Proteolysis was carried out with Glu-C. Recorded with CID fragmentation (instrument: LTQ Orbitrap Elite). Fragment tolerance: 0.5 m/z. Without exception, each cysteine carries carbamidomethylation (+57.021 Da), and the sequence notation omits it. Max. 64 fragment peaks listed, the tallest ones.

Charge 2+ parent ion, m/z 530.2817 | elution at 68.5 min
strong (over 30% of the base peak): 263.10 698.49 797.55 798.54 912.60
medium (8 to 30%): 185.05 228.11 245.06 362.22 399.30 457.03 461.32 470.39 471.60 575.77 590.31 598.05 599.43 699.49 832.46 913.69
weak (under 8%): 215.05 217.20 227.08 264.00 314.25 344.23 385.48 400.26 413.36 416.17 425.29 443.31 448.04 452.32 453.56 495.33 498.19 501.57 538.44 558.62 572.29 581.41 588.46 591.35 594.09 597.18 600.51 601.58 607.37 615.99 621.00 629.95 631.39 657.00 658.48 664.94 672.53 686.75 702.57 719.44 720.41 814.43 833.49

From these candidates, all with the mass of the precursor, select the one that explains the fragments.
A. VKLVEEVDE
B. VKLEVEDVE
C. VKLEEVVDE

Answer C: VKLEEVVDE. Count the b and y ions that match: 10 for A, 9 for B and 14 for C.

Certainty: near certain, 99%
Peak annotations: b2 = 228.11; y2-H2O = 245.06; y2 = 263.10; y3-H2O = 344.23; y3 = 362.22; b7 2+ = 399.30; y4-H2O = 443.31; b4-H2O = 452.32; b8 2+ = 457.03; y4 = 461.32; b4 = 470.39; y5-H2O = 572.29; b5-H2O = 581.41; y5 = 590.31; y5 isotope = 591.35; b5 = 599.43; b5 isotope = 600.51; b6 = 698.49; b6 isotope = 699.49; y6 = 719.44; b7 = 797.55; b7 isotope = 798.54; y7-H2O = 814.43; y7 = 832.46; y7 isotope = 833.49; b8 = 912.60; b8 isotope = 913.69